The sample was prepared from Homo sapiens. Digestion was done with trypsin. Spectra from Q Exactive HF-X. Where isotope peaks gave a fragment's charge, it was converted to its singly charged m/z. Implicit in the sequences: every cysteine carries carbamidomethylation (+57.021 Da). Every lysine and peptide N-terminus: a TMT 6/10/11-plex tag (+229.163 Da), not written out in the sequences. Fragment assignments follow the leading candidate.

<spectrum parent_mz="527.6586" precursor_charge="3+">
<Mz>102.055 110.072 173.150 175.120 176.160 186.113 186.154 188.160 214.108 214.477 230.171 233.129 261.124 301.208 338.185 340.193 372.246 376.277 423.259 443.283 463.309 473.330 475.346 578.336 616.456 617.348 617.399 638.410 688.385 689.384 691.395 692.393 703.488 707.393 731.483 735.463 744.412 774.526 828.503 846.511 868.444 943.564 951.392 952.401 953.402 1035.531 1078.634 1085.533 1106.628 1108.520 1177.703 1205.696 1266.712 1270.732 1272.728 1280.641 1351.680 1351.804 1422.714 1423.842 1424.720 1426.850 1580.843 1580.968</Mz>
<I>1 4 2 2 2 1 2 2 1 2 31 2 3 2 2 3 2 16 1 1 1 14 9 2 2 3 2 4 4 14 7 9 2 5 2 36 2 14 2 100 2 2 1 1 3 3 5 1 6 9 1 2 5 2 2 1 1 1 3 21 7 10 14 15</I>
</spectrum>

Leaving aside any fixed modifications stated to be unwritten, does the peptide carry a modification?
No, there is none to report.

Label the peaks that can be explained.
tag ion 230.171, internal PY-CO 233.129, internal PY 261.124, y1+ 376.277, y2+ 475.346, a2+ 616.456, y3+ 638.410, a3+ 703.488, b3+ 731.483, y4+ 735.463, b4-H2O+ 828.503, b4+ 846.511, b5+ 943.564, a6+ 1078.634, b6+ 1106.628, a7+ 1177.703, b7+ 1205.696, prec+ 1580.968

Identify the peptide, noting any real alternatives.
GKSDPYVK
Match probability: 99%
Close rivals: n/a

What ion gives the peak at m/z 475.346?
m/z 475.346 is assigned as y2+, that is, the last 2 residues (VK), charge 1+.

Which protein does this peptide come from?
Extended synaptotagmin-1 (ESYT1, Q9BSJ8), residues 672 to 679.

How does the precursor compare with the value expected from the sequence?
The deviation from the calculated m/z of 527.6587 is -0.2 ppm.